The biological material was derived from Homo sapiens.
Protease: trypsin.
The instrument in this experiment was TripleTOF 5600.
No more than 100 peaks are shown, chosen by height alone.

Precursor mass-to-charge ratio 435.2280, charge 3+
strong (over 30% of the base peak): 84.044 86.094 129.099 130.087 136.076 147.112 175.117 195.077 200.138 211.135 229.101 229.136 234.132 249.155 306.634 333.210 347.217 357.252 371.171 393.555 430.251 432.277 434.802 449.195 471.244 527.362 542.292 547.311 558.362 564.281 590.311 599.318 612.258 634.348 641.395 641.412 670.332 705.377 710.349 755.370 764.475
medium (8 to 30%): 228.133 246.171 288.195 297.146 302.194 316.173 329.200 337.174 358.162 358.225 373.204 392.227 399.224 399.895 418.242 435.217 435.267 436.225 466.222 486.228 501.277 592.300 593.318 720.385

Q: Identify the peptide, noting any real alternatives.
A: LDELQASDVSVK [confident, 99%]

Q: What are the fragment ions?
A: E-H2O immonium at 84.044, L/I immonium at 86.094, y(1)-NH3 at 130.087, y(1) at 147.112, y(3) at 333.210, b(3) at 358.162, y(4) at 432.277, b(4) at 471.244, y(5) at 547.311, y(6) at 634.348, b(6) at 670.332, y(7) at 705.377

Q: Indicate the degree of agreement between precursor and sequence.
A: Calc. m/z 435.2295, error -3.5 ppm.

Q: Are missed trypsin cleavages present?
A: No missed sites.